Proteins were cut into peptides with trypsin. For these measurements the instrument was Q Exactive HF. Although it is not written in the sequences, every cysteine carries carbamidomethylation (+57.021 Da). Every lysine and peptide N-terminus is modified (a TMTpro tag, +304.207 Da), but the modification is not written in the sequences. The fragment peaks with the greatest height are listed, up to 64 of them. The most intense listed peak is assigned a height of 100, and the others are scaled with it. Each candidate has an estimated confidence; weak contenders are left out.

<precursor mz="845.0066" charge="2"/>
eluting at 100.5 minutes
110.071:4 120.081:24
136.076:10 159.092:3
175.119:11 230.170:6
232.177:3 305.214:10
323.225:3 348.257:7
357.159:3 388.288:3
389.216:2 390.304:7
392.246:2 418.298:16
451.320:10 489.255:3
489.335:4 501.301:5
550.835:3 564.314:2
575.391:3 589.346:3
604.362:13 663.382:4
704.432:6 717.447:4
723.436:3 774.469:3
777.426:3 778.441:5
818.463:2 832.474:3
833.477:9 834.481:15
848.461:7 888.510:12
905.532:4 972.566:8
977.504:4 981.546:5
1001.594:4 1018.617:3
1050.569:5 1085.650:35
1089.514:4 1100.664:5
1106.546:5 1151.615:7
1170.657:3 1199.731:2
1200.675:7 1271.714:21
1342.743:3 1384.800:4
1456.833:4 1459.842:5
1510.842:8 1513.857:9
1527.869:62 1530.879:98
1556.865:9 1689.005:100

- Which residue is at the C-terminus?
  R (arginine).

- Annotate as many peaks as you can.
  175.119 is y(1); 589.346 is y(5); 972.566 is y(9); 1085.650 is y(10); 1200.675 is y(11); 1271.714 is y(12); 418.298 is b(1); 489.335 is b(2); 604.362 is b(3); 717.447 is b(4); 774.469 is b(5); 888.510 is b(6); 1001.594 is b(7); 1100.664 is b(8); 1199.731 is b(9); 390.304 is a(1); 1689.005 is p; 305.214 is intact tag

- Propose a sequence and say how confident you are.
  IADIGNIVVLMAR
Estimated confidence: 99%
Other possibilities: nothing close

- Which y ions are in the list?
  y1, y5, y9, y10, y11 and y12.

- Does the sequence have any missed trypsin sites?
  Zero missed sites.

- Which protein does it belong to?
  Amyloid-beta A4 precursor protein-binding family A member 1 (Apba1, O35430), residues 550 to 562 (not unique: other genes encoding it, 1).

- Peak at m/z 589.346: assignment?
  The peak at m/z 589.346 is the ion y(5), which here means the last 5 residues (VLMAR), charge 1+.